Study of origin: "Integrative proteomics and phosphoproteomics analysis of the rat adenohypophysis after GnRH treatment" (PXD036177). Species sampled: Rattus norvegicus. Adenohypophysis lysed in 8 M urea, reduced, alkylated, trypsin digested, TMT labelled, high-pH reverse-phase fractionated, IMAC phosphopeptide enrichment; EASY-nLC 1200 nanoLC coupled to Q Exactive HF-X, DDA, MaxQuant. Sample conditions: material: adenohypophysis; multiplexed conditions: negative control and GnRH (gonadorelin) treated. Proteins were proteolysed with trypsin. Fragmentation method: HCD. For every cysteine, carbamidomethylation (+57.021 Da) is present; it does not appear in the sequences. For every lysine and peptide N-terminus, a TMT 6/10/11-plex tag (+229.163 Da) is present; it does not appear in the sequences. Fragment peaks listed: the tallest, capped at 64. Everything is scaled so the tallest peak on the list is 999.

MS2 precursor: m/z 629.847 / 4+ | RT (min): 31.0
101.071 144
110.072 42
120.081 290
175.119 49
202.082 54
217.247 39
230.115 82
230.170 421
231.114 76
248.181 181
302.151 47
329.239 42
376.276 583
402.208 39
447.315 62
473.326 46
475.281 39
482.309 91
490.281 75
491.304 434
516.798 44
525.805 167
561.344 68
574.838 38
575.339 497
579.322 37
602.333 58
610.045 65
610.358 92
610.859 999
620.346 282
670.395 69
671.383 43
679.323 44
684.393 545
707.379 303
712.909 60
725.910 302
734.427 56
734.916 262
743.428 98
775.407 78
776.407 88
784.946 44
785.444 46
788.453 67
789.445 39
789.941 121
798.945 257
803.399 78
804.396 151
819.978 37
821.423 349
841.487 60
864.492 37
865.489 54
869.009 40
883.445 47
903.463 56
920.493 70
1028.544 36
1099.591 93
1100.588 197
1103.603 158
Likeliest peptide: KTCTTVAFTQVNSEDK
ID confidence: high
PTMs: only the fixed ones
Chemical formula: C100[13C]12H185N24[15N]3O35S
Calculated monoisotopic mass: 2515.3561 Da
Cleavages seen: 12 of 15
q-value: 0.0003
Observed mass: 2515.359 Da
Ion assignments: 101.071 = imm(Q), 120.081 = imm(F), 202.082 = NS internal, 230.115 = TQ internal, 230.170 = whole tag, 376.276 = y1+, 402.208 = y5-H2O++, 475.281 = b4++, 491.304 = y2+, 516.798 = b5-H2O++, 525.805 = b5++, 575.339 = b6++, 602.333 = y3-H2O+, 610.859 = b7++, 620.346 = y3+, 684.393 = b8++, 707.379 = y4+, 725.910 = b9-H2O++, 734.916 = b9++, 775.407 = y12-H2O++, 789.941 = b10-H2O++, 798.945 = b10++, 804.396 = y5-NH3+, 821.423 = y5+, 903.463 = y6-NH3+, 920.493 = y6+